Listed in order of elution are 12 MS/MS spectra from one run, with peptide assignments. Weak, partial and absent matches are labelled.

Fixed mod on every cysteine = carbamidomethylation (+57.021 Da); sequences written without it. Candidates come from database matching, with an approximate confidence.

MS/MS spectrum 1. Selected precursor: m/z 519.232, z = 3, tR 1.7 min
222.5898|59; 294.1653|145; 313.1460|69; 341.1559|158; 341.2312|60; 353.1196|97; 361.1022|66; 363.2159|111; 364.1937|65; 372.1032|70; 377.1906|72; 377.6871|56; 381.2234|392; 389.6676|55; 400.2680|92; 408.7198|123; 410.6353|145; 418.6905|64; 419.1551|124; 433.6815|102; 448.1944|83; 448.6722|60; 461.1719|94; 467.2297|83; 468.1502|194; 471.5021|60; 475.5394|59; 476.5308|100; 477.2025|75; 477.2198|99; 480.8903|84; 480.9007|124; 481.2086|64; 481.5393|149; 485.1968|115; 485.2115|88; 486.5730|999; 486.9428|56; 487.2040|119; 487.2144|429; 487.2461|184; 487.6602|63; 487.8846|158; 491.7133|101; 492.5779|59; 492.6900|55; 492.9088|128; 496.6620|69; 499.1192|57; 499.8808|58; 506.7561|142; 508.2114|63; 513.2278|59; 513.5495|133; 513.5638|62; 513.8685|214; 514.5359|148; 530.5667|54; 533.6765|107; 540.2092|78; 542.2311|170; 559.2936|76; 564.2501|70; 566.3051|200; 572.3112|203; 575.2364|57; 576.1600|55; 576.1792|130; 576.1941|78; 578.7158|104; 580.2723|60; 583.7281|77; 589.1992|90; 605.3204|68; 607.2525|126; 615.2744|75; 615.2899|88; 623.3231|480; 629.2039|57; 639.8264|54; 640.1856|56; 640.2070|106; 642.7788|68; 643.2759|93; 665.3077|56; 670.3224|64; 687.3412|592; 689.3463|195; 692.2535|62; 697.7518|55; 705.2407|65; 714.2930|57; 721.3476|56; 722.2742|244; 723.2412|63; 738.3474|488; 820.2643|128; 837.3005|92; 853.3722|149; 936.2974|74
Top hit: RDS[+79.9663]SGGTKDGDRPK
Match confidence: 0.75
Other contenders: RDSS[+79.9663]GGTKDGDRPK (0.25)
Neutral mass: 1554.674 Da
Peak annotations (best match):
ion	m/z
b_3-H3PO4	341.16
y_3	400.27
b_5-H3PO4	485.21
parent-H3PO4 3+	486.57
b_9 2+	492.69
y_10-H2O 2+	506.76
parent-H2O 3+	513.23
parent-NH3 3+	513.56
b_6-H3PO4	542.23
y_11 2+	559.29
y_5	572.31
b_11 2+	578.72
b_6	640.21
y_12 2+	642.78
b_7-H3PO4	643.28
y_6-NH3	670.32
y_6	687.34
b_7-H2O	723.24

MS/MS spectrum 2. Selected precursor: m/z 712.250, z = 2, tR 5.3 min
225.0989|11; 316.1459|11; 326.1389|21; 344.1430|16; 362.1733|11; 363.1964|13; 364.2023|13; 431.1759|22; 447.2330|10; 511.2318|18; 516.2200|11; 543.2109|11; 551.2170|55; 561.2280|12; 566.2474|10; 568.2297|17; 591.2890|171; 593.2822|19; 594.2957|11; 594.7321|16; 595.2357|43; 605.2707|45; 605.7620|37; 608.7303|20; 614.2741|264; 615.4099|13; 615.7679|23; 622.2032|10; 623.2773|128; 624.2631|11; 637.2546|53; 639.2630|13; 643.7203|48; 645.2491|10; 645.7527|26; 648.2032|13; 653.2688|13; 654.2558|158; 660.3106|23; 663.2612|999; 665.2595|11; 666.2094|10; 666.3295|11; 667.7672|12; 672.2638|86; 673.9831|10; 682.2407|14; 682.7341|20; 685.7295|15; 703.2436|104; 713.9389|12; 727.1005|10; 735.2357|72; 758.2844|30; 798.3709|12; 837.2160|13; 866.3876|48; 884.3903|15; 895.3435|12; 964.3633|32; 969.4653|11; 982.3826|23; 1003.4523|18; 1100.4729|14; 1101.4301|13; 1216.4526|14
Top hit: HS[+79.9663]HSHS[+79.9663]PMSTR
Match confidence: 0.50
Other contenders: HSHS[+79.9663]HS[+79.9663]PMSTR (0.50)
Neutral mass: 1422.485 Da
Peak annotations (best match):
ion	m/z
int(HS)	225.10
b_3-H3PO4	344.14
y_3	363.20
b_4-H3PO4	431.18
y_9-H3PO4 2+	511.23
y_9-H2O 2+	551.22
b_5-H3PO4	568.23
y_5	591.29
y_10-H3PO4 2+	594.73
y_10 2+	643.72
b_5-H2O	648.20
y_6-H3PO4	660.31
parent-H3PO4 2+	663.26
b_5	666.21
parent-H2O 2+	703.24
b_6-H3PO4	735.24
y_6	758.28
y_8-H3PO4	884.39
y_7	895.34
y_8-H2O	964.36
y_8	982.38
y_9-H2O	1101.43

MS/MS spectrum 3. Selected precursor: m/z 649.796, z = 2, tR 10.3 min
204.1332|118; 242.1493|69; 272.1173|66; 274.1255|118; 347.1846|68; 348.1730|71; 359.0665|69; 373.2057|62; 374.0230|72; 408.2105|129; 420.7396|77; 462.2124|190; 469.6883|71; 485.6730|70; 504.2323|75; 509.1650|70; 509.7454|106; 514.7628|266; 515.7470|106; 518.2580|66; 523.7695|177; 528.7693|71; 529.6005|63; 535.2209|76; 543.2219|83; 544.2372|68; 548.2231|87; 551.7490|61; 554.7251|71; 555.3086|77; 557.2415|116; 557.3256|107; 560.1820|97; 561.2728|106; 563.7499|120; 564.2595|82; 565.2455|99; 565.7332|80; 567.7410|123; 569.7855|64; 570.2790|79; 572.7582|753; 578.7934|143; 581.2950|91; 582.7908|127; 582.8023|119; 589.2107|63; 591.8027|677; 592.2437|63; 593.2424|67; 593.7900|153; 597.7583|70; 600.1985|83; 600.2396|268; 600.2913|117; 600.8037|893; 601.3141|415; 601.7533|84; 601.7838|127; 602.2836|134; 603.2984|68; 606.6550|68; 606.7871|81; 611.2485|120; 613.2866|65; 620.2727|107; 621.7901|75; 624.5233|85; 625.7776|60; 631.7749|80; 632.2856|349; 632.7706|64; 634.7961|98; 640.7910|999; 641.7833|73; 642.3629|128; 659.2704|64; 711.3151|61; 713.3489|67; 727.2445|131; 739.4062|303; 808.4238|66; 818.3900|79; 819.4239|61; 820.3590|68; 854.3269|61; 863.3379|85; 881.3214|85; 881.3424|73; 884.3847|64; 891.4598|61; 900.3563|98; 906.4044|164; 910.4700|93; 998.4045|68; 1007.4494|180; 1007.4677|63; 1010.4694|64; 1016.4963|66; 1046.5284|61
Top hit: GPHTS[+79.9663]PSHTLGK
Match confidence: 0.95
Calculated mass: 1297.5816 Da
Intensity explained: 35%
Backbone bonds with an ion: 6 of 11
Neutral mass: 1297.577 Da
Peak annotations:
ion	m/z
y_2	204.13
b_3-H2O	274.13
b_5-H3PO4	462.21
y_9 2+	504.23
y_10-H3PO4 2+	523.77
b_5	560.18
y_10-H2O 2+	563.75
b_11-H2O 2+	567.74
y_10 2+	572.76
parent-H3PO4 2+	600.80
parent-H2O 2+	640.79
y_7	739.41
y_8-H3PO4	808.42
b_8	881.32
y_8	906.40
y_9	1007.45
y_10-H3PO4	1046.53

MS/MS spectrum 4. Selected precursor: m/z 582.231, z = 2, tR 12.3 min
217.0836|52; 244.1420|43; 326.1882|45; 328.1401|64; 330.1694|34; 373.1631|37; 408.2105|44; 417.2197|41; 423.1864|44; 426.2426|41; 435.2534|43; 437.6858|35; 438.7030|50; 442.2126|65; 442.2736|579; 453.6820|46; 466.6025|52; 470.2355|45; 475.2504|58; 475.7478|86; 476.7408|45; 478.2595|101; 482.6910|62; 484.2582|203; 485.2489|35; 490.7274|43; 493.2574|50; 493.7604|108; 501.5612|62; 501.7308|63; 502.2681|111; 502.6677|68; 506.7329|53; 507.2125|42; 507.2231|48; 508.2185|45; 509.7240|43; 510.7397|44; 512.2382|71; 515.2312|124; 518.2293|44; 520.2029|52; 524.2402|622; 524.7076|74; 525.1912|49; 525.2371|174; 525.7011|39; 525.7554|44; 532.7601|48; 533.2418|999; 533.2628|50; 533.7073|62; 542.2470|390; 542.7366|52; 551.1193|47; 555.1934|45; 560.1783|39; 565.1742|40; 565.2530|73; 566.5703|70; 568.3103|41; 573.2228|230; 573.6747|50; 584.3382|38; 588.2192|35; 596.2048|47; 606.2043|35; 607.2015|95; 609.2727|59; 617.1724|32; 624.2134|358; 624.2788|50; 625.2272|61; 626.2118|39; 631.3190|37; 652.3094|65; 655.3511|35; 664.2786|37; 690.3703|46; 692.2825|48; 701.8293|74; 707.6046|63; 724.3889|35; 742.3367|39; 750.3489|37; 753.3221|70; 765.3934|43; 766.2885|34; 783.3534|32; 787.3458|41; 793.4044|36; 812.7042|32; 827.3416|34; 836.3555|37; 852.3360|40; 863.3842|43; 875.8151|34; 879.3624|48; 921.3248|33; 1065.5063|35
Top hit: S[+79.9663]RSGSS[+79.9663]PGLR
Match confidence: 0.50
Other contenders: SRS[+79.9663]GSS[+79.9663]PGLR (0.35)
Neutral mass: 1162.447 Da
Peak annotations (best match):
ion	m/z
y_4	442.27
parent-H3PO4 2+	533.24
b_5	555.19
parent-H2O 2+	573.22
y_5	609.27
b_6-H3PO4	624.21
y_7-H3PO4	655.35
y_7	753.32

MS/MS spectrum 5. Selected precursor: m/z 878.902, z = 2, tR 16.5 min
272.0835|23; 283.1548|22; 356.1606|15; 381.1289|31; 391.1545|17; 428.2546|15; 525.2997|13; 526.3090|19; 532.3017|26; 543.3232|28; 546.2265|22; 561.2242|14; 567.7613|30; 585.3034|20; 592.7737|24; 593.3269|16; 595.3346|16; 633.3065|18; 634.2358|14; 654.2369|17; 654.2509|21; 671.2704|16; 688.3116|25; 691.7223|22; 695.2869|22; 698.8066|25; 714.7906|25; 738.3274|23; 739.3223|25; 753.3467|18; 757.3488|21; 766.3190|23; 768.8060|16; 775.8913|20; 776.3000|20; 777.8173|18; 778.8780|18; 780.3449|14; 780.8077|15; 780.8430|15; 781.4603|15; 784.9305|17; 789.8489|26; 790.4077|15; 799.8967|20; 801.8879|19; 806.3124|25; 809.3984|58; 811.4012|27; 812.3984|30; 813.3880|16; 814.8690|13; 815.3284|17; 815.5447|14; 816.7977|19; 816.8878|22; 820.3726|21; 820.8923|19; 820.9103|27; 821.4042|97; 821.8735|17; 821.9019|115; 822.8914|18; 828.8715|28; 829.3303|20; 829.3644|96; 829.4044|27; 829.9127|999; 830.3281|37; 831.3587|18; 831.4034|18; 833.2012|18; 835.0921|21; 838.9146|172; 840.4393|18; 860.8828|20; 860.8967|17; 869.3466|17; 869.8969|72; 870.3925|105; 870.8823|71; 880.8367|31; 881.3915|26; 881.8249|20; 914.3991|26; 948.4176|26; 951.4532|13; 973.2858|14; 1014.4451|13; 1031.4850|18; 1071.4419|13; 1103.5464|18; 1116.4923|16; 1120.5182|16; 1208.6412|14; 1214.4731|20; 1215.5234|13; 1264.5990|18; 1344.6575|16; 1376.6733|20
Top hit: RGS[+79.9663]LCSGCQKPITGR
Match confidence: 0.60
Other contenders: something else (0.40)
Neutral mass: 1755.789 Da
Peak annotations:
ion	m/z
b_3-H3PO4	283.15
b_3	381.13
y_4-H2O	428.25
y_5	543.32
b_5	654.24
y_7-H2O	781.46
parent-H3PO4 2+	829.91
parent-H2O 2+	869.90
parent-NH3 2+	870.39
y_10	1103.55
b_10-H3PO4	1116.49
b_10	1214.47
y_12	1376.67

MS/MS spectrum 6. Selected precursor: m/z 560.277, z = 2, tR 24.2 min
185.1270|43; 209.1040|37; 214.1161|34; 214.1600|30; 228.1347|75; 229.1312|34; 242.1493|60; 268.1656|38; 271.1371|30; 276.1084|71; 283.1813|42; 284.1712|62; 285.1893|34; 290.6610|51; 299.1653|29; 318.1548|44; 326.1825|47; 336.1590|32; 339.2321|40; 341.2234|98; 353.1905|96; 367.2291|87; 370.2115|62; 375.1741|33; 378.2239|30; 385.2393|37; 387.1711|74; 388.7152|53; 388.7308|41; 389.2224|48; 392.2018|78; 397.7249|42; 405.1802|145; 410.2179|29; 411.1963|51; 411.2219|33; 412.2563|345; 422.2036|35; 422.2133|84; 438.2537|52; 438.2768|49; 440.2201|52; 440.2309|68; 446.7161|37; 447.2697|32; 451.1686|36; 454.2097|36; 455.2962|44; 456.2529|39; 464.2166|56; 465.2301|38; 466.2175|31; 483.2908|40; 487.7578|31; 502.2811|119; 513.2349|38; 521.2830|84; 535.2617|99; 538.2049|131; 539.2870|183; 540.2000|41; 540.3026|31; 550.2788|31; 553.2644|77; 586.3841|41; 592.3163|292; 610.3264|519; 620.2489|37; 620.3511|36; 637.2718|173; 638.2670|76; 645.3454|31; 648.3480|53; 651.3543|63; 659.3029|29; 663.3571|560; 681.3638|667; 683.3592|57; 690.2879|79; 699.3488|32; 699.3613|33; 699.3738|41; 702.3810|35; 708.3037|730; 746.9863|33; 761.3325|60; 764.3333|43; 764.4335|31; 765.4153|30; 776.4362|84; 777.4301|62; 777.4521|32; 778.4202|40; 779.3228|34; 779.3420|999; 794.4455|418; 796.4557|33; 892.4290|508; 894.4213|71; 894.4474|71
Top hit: GAVLAAVSS[+79.9663]HK
Match confidence: 0.95
Calculated mass: 1118.5485 Da
Intensity explained: 56%
Backbone bonds with an ion: 7 of 10
Neutral mass: 1118.539 Da
Peak annotations:
ion	m/z
int(LA)	185.13
b_3	228.13
int(AAV)	242.15
y_2	284.17
b_4	341.22
y_3-H3PO4	353.19
y_8-H3PO4 2+	397.72
b_5	412.26
y_4-H3PO4	440.22
y_8 2+	446.72
y_9-H3PO4 2+	447.27
y_3	451.17
a_6	455.30
b_6	483.29
y_4	538.20
y_5-H3PO4	539.29
y_6-H3PO4	610.33
y_5-NH3	620.25
y_5	637.27
y_7-H3PO4	681.36
y_6-H2O	690.29
y_6	708.30
y_7-H2O	761.33
y_7	779.34
y_8-H3PO4	794.45
y_8	892.43

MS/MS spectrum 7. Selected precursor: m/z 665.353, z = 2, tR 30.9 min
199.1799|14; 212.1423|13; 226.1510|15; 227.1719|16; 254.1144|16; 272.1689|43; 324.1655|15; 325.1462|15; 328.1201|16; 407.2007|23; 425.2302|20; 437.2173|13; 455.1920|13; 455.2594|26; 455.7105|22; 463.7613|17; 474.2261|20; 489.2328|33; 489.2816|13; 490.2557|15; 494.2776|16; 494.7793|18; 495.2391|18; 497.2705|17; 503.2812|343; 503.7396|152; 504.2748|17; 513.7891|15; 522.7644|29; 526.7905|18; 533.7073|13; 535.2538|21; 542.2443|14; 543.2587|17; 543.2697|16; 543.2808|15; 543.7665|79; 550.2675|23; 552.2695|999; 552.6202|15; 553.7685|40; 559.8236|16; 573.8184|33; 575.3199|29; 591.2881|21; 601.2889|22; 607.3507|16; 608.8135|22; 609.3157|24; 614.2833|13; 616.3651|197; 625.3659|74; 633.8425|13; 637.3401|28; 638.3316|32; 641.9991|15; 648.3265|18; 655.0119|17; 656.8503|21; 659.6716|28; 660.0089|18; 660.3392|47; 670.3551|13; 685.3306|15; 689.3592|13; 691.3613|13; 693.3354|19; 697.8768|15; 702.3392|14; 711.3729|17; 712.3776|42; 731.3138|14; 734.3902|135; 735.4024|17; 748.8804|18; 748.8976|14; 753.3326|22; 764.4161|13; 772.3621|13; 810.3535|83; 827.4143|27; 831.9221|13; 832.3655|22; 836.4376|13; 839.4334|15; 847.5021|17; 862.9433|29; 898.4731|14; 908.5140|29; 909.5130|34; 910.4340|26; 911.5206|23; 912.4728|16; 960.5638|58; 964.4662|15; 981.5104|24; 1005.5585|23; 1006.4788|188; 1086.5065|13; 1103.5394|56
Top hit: LLPPVGTGRS[+79.9663]PR
Match confidence: 0.95
Calculated mass: 1328.6966 Da
Intensity explained: 61%
Backbone bonds with an ion: 6 of 11
Neutral mass: 1328.691 Da
Peak annotations:
ion	m/z
a_2	199.18
b_2	227.17
y_2	272.17
y_9-NH3 2+	495.24
y_10-H3PO4 2+	503.28
y_9 2+	503.74
y_10-H2O 2+	543.27
y_10-NH3 2+	543.77
y_10 2+	552.27
y_11-H3PO4 2+	559.82
y_11 2+	608.81
y_11 2+ M+1	609.32
parent-H3PO4 2+	616.37
parent-NH3 2+	656.85
y_7-H3PO4	712.38
y_6	753.33
y_7	810.35
y_9-H3PO4	908.51
y_9-H3PO4 M+1	909.51
b_10-H3PO4	960.56
y_10-H3PO4	1005.56
y_9	1006.48
y_10-NH3	1086.51
y_10	1103.54

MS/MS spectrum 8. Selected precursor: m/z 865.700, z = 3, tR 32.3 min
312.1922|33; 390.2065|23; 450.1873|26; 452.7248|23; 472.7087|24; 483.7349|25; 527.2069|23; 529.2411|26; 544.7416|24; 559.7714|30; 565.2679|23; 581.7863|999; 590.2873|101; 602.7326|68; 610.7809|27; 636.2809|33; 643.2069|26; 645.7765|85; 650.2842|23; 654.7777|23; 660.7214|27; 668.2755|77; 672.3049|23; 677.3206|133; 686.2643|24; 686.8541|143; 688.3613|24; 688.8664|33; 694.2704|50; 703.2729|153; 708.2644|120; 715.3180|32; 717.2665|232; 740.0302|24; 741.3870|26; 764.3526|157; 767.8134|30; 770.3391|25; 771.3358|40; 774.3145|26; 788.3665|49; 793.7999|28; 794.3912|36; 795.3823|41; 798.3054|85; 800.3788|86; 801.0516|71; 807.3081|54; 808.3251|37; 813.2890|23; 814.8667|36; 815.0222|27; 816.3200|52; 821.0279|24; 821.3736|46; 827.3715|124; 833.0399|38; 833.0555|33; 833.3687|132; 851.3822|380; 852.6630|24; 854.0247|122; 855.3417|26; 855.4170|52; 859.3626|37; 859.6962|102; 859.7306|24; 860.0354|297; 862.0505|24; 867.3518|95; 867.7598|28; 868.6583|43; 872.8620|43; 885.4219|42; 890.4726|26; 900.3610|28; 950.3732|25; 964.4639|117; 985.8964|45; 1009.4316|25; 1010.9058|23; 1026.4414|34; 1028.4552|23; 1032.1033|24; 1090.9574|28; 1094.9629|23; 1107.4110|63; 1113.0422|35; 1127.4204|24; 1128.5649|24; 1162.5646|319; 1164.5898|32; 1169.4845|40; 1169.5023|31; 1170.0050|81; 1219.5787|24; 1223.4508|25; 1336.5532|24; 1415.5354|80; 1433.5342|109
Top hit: EQGTESRS[+79.9663]ST[+79.9663]PLPTISSSAENTR
Match confidence: 0.20
Other contenders: EQGTES[+79.9663]RSST[+79.9663]PLPTISSSAENTR (0.20); EQGTESRSS[+79.9663]T[+79.9663]PLPTISSSAENTR (0.15); EQGT[+79.9663]ESRSST[+79.9663]PLPTISSSAENTR (0.10); something else (0.35)
Neutral mass: 2594.078 Da
Peak annotations (best match):
ion	m/z
int(LPT)	312.19
y_3	390.21
b_9-H3PO4 2+	472.71
b_5-H2O	527.21
y_11 2+	581.79
y_5	590.29
b_11 2+	660.72
b_12-H3PO4 2+	668.28
y_6	677.32
y_13 2+	686.85
b_12-H2O 2+	708.26
b_12 2+	717.27
y_7	764.35
b_7-H2O	770.34
b_7-NH3	771.34
b_14-H2O 2+	807.31
b_14 2+	816.32
parent-H3PO4 3+	833.04
y_8-H2O	833.37
y_8	851.38
parent-H2O 3+	859.70
parent-NH3 3+	860.04
b_15 2+	872.86
y_9	964.46
y_11	1162.56
y_21 2+	1169.50
y_21 2+ M+1	1170.01
b_12-H2O	1415.54
b_12	1433.53

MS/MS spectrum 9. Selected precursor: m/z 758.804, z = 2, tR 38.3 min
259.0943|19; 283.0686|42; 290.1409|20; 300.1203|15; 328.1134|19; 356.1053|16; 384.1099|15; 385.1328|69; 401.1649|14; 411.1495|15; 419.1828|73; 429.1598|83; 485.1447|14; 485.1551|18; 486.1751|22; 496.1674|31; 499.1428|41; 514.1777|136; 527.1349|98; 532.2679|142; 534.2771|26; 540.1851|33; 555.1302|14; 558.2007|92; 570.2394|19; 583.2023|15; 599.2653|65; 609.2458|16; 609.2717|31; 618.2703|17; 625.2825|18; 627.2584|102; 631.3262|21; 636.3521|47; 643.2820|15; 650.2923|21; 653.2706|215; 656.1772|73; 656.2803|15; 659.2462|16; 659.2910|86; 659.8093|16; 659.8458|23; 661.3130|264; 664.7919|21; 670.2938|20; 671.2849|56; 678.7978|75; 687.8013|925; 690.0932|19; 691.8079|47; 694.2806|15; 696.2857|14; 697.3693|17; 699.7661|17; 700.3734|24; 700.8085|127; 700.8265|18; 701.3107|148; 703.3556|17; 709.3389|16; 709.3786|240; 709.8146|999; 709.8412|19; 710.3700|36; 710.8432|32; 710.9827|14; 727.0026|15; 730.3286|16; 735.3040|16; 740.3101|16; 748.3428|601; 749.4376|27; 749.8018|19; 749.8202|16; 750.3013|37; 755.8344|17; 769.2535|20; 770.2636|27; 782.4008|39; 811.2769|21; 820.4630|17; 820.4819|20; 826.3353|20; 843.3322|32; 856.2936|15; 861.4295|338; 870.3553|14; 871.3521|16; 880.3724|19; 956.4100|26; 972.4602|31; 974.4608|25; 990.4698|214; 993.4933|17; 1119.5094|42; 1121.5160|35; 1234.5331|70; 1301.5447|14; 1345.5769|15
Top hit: TT[+79.9663]DEELSELEDR
Match confidence: 0.80
Other contenders: T[+79.9663]TDEELSELEDR (0.15)
Neutral mass: 1515.593 Da
Peak annotations (best match):
ion	m/z
b_2	283.07
y_2	290.14
b_3-H3PO4	300.12
y_3	419.18
b_4-H3PO4	429.16
a_4	499.14
b_4	527.13
y_4	532.27
int(T[+79.9663]DEE)	555.13
b_5-H3PO4	558.20
b_5	656.18
y_11-H3PO4 2+	659.29
y_5	661.31
b_6-H3PO4	671.28
y_11-NH3 2+	699.77
parent-H3PO4 2+	709.81
y_6-H2O	730.33
y_6	748.34
parent-H2O 2+	749.80
b_6	769.25
b_7	856.29
y_7	861.43
y_8-H2O	972.46
y_8	990.47
y_9	1119.51
y_10	1234.53

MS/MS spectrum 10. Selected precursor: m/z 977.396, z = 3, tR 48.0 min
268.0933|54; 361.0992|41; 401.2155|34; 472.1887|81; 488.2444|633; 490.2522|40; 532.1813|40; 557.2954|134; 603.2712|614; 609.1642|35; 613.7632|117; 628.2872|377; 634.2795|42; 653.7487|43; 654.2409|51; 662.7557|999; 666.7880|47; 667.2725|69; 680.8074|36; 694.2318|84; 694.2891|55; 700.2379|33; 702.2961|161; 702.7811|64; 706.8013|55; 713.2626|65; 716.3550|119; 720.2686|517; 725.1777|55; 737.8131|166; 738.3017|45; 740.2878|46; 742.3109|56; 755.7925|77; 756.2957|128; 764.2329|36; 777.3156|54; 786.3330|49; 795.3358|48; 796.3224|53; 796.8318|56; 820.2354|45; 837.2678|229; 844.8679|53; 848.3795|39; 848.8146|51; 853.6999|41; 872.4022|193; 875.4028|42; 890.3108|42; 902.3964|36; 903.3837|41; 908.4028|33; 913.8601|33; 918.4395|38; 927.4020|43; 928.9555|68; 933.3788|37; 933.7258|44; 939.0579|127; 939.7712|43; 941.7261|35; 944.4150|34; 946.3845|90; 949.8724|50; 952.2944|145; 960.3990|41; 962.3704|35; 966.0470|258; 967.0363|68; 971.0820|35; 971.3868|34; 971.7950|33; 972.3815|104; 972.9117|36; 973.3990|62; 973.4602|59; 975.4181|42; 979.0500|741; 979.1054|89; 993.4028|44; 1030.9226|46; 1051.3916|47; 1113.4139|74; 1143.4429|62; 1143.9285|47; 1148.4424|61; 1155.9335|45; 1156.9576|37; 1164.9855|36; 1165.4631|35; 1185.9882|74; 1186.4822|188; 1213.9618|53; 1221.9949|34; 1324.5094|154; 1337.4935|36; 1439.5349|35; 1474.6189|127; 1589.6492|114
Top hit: QSCLRPFTEDDAADPNDS[+79.9663]DIDPESR
Match confidence: 0.90
Calculated mass: 2929.1709 Da
Intensity explained: 53%
Backbone bonds with an ion: 9 of 24
Neutral mass: 2929.166 Da
Peak annotations:
ion	m/z
b_4-NH3	472.19
y_4	488.24
y_5	603.27
y_11-H3PO4 2+	613.76
b_5-NH3	628.29
y_11-H2O 2+	653.75
y_11-NH3 2+	654.24
y_11 2+	662.76
b_11-NH3 2+	666.79
b_12-NH3 2+	702.30
y_13-H3PO4 2+	706.80
y_6	716.36
y_12 2+	720.27
b_13-NH3 2+	737.81
y_14-H3PO4 2+	742.31
y_13 2+	755.79
y_13 2+ M+1	756.30
b_14-NH3 2+	795.34
y_15 2+	848.81
b_7-NH3	872.40
parent-H2O 3+	971.39
y_18-H3PO4 2+	972.38
b_8-NH3	973.46
y_9	1113.41
y_20 2+	1143.44
b_20-NH3 2+	1155.93
b_21 2+	1221.99
y_11	1324.51
y_12	1439.53
b_13-NH3	1474.62
b_14-NH3	1589.65

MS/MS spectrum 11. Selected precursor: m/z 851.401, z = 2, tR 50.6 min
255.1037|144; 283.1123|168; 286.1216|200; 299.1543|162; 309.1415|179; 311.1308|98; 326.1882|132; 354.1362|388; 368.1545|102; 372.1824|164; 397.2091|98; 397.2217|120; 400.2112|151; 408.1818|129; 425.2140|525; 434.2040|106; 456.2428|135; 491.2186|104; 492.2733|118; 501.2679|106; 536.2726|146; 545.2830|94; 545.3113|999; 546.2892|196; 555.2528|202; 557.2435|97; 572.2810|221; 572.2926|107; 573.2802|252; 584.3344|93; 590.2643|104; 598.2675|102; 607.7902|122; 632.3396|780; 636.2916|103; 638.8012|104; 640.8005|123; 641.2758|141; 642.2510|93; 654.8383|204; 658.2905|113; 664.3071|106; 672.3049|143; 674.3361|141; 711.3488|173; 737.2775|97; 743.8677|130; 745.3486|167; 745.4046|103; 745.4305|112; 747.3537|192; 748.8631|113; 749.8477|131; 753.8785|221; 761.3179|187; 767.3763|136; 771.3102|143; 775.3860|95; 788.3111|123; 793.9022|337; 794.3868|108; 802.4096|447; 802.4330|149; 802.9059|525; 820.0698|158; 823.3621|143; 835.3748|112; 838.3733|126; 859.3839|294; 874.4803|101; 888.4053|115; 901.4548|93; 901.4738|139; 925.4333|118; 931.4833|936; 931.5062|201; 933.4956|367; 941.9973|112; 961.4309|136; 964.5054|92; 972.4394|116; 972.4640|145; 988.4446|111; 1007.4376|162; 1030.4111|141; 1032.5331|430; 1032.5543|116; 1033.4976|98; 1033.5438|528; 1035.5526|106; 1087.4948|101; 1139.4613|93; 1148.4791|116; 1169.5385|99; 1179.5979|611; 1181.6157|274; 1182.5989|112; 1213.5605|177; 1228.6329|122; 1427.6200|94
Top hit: VT[+79.9663]NGAFTGEISPGMIK
Match confidence: 0.99
Calculated mass: 1700.7845 Da
Intensity explained: 40%
Backbone bonds with an ion: 8 of 15
Neutral mass: 1700.787 Da
Peak annotations:
ion	m/z
int(PGM)	286.12
b_5-H3PO4	425.21
y_5	545.31
b_6-H3PO4	572.28
y_6	632.34
y_14 2+	711.35
y_7	745.43
b_7	771.31
parent-H3PO4 2+	802.41
parent-H3PO4 2+ M+1	802.91
b_9-H3PO4	859.38
y_8	874.48
y_9	931.48
b_10-H3PO4	972.46
y_10	1032.53
y_10 M+1	1033.54
b_11-H2O	1139.46
y_11	1179.60
b_13-H3PO4	1213.56

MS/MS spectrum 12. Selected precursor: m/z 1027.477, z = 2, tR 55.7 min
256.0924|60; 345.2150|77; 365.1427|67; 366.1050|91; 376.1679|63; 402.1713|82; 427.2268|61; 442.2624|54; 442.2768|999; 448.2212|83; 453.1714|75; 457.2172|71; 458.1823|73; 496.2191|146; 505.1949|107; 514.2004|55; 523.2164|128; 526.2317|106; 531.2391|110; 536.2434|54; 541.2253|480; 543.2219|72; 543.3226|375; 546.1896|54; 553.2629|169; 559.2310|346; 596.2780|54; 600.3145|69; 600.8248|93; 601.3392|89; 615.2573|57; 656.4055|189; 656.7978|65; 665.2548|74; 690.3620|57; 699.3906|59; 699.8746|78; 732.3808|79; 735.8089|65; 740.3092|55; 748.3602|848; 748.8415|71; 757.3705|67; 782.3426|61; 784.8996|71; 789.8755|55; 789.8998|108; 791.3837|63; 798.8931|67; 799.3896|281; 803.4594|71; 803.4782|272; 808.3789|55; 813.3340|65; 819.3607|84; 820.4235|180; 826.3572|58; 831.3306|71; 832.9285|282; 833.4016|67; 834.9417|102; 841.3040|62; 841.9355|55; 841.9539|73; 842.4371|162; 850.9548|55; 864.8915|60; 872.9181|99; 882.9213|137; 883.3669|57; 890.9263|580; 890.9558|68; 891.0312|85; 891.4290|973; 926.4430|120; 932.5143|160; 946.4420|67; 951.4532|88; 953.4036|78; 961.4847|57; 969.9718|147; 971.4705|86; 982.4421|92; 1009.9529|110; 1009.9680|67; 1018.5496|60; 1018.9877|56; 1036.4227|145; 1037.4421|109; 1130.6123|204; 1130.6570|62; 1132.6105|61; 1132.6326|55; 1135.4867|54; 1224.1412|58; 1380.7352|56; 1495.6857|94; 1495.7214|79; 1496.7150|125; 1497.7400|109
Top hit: DSAPSTPTS[+79.9663]PTEFLTPGLR
Match confidence: 0.95
Other contenders: DSAPSTPT[+79.9663]SPTEFLTPGLR (0.05)
Calculated mass: 2052.9405 Da
Intensity explained: 51%
Backbone bonds with an ion: 11 of 18
Neutral mass: 2052.939 Da
Peak annotations (best match):
ion	m/z
b_3-H2O	256.09
int(PTS[+79.9663])	366.11
y_4	442.28
b_5	458.18
a_6	531.24
b_6-H2O	541.23
y_5	543.32
b_6	559.23
y_11-H3PO4 2+	600.31
y_6	656.41
y_13 2+	748.36
y_14-H2O 2+	789.88
y_14 2+	798.89
y_7	803.48
b_9-H3PO4	826.36
y_15-H2O 2+	833.40
y_16-H3PO4 2+	841.94
y_16 2+	890.93
y_16 2+ M+1	891.43
y_17 2+	926.44
y_8	932.51
y_18 2+	969.97
y_10	1130.61
y_13	1495.72
y_13 M+1	1496.72

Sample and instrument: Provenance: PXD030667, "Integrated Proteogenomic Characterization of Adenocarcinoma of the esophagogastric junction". This sample is of Homo sapiens origin. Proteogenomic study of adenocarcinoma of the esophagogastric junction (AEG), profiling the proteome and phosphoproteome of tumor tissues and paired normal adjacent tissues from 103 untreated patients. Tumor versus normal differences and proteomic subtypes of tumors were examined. The proteins had been digested by trypsin. Data were collected on autoflex.